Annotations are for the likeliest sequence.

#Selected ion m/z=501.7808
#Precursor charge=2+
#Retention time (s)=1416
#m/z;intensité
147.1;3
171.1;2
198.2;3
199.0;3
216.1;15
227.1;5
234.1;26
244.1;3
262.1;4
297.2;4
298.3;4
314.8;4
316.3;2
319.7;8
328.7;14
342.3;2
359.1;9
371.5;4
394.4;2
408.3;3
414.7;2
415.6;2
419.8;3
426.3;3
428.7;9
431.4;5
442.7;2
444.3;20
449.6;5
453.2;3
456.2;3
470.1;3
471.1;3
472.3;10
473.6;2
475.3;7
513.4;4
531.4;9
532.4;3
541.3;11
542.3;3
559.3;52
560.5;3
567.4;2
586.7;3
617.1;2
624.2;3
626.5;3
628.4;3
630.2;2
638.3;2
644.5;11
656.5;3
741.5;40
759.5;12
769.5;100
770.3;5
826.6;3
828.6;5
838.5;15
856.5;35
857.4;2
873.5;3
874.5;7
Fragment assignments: 147.1 [y1+ +K]; 234.1 [y2+ +S]; 444.3 [y4+ +PI]; 531.4 [y5+ +S]; 644.5 [y6+ +L]; 759.5 [y7+ +D]; 244.1 [b2+ +SR]; 359.1 [b3+ +D]; 472.3 [b4+ +L]; 559.3 [b5+ +S]; 656.5 [b6+ +P]; 328.7 [b6++]; 769.5 [b7+ +I]; 856.5 [b8+ +S]; 428.7 [b8++]; 426.3 [y4-H2O+]; 513.4 [y5-H2O+]; 626.5 [y6-H2O+]; 227.1 [b2-NH3+]; 342.3 [b3-NH3+]; 541.3 [b5-H2O+]; 638.3 [b6-H2O+]; 838.5 [b8-H2O+]; 628.4 [a6+]; 216.1 [a2+ or y2-H2O+]; 741.5 [a7+ or y7-H2O+]; 532.4 [y5+ iso1]; 560.5 [b5+ iso1]; 770.3 [b7+ iso1]; 857.4 [b8+ iso1]
Best hit: SRDLSPISK - 99%
Modifications: none; Formula: C42H75N13O15; Calculated mass: 1001.5506 Da; Error: -3.5 ppm; Explained intensity: 78%; Backbone bonds with an ion: 7 of 8; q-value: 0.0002; From protein: Voltage-dependent calcium channel gamma-3 subunit (Cacng3, Q9JJV5); Position in protein: 244-252; Species: Mus musculus; Order taken from the database: S1-R2

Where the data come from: Organisms in this study: Mus musculus and Rattus norvegicus. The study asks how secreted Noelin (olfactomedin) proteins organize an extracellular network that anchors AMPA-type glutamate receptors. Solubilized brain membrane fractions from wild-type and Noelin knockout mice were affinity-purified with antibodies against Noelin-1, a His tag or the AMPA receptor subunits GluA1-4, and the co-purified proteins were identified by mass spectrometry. Peptides were generated by digestion with trypsin. Precursor fragmentation: CID. Fragment tolerance: 0.5 m/z.